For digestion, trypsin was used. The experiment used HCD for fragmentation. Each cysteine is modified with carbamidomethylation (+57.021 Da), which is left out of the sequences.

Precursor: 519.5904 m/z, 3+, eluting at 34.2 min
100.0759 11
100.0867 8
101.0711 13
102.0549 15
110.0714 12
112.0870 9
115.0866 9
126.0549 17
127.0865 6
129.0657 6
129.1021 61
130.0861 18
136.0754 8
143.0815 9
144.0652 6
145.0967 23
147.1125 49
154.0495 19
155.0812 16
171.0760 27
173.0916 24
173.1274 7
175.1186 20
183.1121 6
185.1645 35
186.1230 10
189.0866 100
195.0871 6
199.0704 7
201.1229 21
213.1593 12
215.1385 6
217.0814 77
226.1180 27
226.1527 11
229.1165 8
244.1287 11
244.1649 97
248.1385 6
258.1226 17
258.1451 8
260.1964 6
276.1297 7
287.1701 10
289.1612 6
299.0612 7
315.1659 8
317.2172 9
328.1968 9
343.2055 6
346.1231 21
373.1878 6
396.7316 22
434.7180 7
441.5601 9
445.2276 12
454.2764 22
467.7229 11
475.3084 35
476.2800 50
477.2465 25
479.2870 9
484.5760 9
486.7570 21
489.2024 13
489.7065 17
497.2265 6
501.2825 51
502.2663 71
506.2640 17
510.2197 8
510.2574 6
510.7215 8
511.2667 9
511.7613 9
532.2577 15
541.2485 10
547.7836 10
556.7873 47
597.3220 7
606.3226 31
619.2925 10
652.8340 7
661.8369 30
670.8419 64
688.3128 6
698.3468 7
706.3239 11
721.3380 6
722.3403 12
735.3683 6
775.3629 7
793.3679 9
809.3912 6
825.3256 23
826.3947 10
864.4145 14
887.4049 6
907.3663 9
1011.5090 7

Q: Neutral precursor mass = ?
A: Subtract 1.00728 from the m/z and multiply the result by 3: 1555.749 Da.

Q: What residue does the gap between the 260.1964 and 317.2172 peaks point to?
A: A difference of 57.0208 is observed; it matches glycine (G), residue mass 57.0215.

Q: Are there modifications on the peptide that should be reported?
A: Negative.

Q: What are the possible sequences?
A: SEEVTGKQEDHGIK (99%)

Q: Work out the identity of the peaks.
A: 147.1125 y1 +K, 260.1964 y2 +I, 317.2172 y3 +G, 454.2764 y4 +H, 698.3468 y6 +ED, 506.2640 y9^2+ +GKQ, 556.7873 y10^2+ +T, 606.3226 y11^2+ +V, 670.8419 y12^2+ +E, 735.3683 y13^2+ +E, 217.0814 b2 +SE, 346.1231 b3 +E, 129.1021 y1-18, 130.0861 y1-17, 547.7836 y10-18^2+, 597.3220 y11-18^2+, 661.8369 y12-18^2+, 199.0704 b2-18, 189.0866 a2, 258.1451 int VTG, 287.1701 int TGK, 101.0711 Imm-Q, 102.0549 Imm-E, 110.0714 Imm-H

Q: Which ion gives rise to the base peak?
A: Ion: a2. m/z: 189.0866. Corresponds to the first 2 residues (SE), charge 1+, minus CO.

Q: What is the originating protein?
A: Rho guanine nucleotide exchange factor 35 (ARHGEF35, A5YM69), residues 352 to 365; it is shared, with other genes numbering 1.

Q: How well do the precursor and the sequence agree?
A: Expected m/z 519.5899; deviation +1.0 ppm.